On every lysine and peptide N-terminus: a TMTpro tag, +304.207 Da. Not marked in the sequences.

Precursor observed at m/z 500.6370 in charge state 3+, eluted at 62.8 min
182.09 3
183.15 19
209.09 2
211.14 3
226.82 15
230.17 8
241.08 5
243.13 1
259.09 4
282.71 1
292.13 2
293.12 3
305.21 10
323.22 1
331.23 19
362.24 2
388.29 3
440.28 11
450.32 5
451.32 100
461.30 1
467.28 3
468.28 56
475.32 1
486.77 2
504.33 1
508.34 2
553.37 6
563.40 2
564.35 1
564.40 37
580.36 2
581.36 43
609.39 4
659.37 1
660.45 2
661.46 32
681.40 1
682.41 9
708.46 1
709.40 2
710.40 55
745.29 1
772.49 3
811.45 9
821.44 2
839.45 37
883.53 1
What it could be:
#1 YIEEPIK, probability 0.95
Modified residues: only the fixed ones; Elemental formula: C58[13C]14H116N10[15N]4O19; Bond coverage: 6 of 6; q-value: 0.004; Measured neutral mass: 1498.889 Da
Assignments: y1 = 451.32; b1 = 468.28; b3 = 710.40; b2 = 581.36; b4 = 839.45; y2 = 564.40; y3 = 661.46; y3 2+ = 331.23; PI-CO internal = 183.15; a1 = 440.28; whole tag = 305.21; a4 = 811.45; a3 = 682.41; a2 = 553.37; EE-H2O internal = 241.08; EE internal = 259.09; PI internal = 211.14; y4-H2O = 772.49; b4-H2O = 821.44; IE internal = 243.13; y2 2+ = 282.71

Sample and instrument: Peptides were produced with trypsin as the protease. These spectra were measured on Orbitrap Fusion Lumos.